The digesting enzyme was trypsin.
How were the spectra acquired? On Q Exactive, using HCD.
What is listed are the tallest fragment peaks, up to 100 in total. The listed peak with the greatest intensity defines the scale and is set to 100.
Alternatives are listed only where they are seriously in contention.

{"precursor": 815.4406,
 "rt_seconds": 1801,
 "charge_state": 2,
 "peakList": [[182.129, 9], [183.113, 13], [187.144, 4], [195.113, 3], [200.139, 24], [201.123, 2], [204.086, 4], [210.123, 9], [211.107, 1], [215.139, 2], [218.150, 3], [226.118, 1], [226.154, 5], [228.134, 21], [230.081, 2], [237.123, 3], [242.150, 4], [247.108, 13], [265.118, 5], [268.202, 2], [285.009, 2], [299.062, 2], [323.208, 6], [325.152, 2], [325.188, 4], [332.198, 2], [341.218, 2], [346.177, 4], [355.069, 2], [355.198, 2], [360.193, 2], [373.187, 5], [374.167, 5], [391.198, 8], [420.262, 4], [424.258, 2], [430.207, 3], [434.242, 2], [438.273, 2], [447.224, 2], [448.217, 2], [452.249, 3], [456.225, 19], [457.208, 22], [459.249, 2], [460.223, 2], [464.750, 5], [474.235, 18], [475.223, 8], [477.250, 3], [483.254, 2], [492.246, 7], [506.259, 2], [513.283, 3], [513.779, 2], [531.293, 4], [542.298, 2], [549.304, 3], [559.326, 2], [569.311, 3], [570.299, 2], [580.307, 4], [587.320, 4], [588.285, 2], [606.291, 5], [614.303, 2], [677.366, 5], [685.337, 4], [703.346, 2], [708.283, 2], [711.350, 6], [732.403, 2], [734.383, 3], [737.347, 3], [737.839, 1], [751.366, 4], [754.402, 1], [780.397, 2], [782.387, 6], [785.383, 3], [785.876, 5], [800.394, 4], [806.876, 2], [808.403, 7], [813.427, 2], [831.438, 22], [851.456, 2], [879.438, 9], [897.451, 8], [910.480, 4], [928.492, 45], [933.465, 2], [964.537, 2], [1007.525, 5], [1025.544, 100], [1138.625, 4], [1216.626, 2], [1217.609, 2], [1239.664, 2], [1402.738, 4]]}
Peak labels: {"218.150": "y2", "477.250": "y4", "606.291": "y5", "734.383": "y6", "831.438": "y7", "928.492": "y8", "464.750": "y8²⁺", "1025.544": "y9", "1138.625": "y10", "1402.738": "y12", "228.134": "b2", "391.198": "b3", "492.246": "b4", "201.123": "y2-NH3", "460.223": "y4-NH3", "588.285": "y5-H2O", "813.427": "y7-H2O", "910.480": "y8-H2O", "1007.525": "y9-H2O", "210.123": "b2-H2O", "211.107": "b2-NH3", "373.187": "b3-H2O", "374.167": "b3-NH3", "474.235": "b4-H2O", "475.223": "b4-NH3", "587.320": "b5-H2O", "200.139": "a2", "187.144": "internal TI-CO", "195.113": "internal PP", "215.139": "internal TI", "226.154": "internal PK", "237.123": "internal YT-CO", "247.108": "internal YT-H2O", "265.118": "internal YT", "323.208": "internal PPK", "355.198": "internal PKE", "420.262": "internal PPPK", "452.249": "internal PPKE", "483.254": "internal PKEQ", "549.304": "internal PPPKE", "580.307": "internal PPKEQ", "677.366": "internal PPPKEQ", "685.337": "internal PKEQMA", "711.350": "internal PPKEQM"}
Assignment: QVYTIPPPKEQMAK [99%]
Modified residues: none | Elemental formula: C74H120N18O21S | Intensity explained: 65% | Bond coverage: 10 of 13 | Neutral mass: 1628.867 Da | Cleavage: one end was not made by the enzyme | Order not shown by the fragments: Q1-V2, Q11-M12, A13-K14